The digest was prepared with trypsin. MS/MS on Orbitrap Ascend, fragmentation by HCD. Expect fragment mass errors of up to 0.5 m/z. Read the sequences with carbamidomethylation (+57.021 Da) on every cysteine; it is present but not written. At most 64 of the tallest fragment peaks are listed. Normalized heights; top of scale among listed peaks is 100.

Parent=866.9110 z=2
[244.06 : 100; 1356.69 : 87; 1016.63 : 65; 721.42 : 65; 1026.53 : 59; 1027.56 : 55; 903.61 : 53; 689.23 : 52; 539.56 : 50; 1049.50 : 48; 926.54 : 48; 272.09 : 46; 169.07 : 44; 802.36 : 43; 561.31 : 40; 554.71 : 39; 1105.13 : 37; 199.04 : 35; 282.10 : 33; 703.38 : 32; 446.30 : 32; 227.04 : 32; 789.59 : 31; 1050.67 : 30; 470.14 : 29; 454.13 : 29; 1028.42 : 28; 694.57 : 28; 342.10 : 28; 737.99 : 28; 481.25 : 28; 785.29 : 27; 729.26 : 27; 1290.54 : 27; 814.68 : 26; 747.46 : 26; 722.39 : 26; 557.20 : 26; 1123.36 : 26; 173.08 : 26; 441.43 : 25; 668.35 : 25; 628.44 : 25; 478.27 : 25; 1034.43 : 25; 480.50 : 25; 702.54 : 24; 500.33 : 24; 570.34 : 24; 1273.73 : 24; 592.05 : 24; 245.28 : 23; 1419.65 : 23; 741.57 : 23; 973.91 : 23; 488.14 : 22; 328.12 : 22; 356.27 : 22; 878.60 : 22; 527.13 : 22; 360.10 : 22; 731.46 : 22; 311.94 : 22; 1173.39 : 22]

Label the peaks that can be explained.
173.08 a2
446.30 y3
557.20 b5
561.31 y4
689.23 y5
802.36 y6
903.61 y7
1016.63 y8
1026.53 b9-H2O
1290.54 y10
1419.65 y11

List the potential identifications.
- EALENCITLQDFNR[Label:13C(6)15N(4)]	0.99

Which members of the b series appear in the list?
b5.

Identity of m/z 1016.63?
Identity of m/z 1016.63: y8 - the last 8 residues (ITLQDFNR), charge 1+.

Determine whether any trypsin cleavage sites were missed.
No missed sites.

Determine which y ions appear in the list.
y3, y4, y5, y6, y7, y8, y10 and y11.